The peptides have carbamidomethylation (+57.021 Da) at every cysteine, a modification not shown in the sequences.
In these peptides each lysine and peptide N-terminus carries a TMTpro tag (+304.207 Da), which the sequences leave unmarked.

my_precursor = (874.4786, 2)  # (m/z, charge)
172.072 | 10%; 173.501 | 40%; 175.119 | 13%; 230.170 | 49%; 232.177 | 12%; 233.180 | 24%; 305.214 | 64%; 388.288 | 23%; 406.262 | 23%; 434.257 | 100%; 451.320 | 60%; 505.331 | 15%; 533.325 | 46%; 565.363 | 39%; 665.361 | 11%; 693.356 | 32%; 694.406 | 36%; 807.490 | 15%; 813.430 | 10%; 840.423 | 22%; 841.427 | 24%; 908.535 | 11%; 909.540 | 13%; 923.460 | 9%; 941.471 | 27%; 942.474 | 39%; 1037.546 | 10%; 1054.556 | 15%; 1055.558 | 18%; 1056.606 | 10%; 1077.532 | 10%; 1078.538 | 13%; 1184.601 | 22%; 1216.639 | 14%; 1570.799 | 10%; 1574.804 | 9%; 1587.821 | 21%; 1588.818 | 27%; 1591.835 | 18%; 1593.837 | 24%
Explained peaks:
305.214 → whole tag
406.262 → a1
434.257 → b1
451.320 → y1
505.331 → a2
533.325 → b2
565.363 → y2
665.361 → a3
693.356 → b3
694.406 → y3
807.490 → y4
840.423 → b4
841.427 → b4 13C
908.535 → y5
923.460 → b5-H2O
941.471 → b5
1054.556 → b6
1055.558 → b6 13C
Candidates:
1. EVCFTIENK (0.99)
Modified residues: only the fixed ones
Calculated mass: 1746.9472 Da
Precursor mass error: -2.6 ppm
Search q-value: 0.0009
Protein match: Staphylococcal nuclease domain-containing protein 1 (Snd1, Q66X93)
Taxon: Rattus norvegicus
Stretches of unproven order: none

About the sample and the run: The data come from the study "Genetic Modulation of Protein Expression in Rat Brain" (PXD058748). Species of origin: Rattus norvegicus. Sample conditions: material: whole brain. The digestion used trypsin. Spectra were recorded on Orbitrap Fusion using HCD fragmentation.